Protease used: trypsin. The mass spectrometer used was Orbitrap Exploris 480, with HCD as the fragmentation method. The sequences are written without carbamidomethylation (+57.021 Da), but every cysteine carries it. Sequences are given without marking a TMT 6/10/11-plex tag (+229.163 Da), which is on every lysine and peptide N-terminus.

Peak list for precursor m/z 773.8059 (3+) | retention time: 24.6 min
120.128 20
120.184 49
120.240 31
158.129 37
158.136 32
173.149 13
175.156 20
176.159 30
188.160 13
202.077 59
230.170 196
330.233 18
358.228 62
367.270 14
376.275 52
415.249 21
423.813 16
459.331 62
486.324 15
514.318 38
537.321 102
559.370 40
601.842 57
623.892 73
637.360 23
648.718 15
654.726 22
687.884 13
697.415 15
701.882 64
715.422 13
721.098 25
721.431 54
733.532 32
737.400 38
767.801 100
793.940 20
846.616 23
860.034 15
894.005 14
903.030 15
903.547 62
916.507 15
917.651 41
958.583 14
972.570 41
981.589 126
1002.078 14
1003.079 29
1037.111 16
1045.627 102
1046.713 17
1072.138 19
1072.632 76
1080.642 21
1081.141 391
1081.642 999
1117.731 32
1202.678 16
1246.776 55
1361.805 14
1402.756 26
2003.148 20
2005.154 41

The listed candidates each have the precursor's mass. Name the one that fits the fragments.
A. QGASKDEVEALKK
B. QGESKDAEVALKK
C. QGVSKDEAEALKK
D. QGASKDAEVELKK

C
Series b and y, matched ions: 17 for A, 15 for B, 27 for C and 11 for D.

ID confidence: 99%
Ions assigned:
mz,ion
230.17,cleaved tag
330.23,a1
358.23,b1
367.27,y2++
376.28,y1
415.25,b2
423.81,y3++
459.33,y4++
486.32,a3
514.32,b3
537.32,b6++
559.37,y6++
601.84,b7++
623.89,y7++
637.36,b8++
701.88,b9++
733.53,y2
737.40,b10++
767.80,p-H2O+++
793.94,b11++
846.62,y3
860.03,y9++
903.55,y10++
917.65,y4
972.57,b12++
981.59,y12++
1117.73,y6
1202.68,b7
1246.78,y7
1361.81,y8
1402.76,b9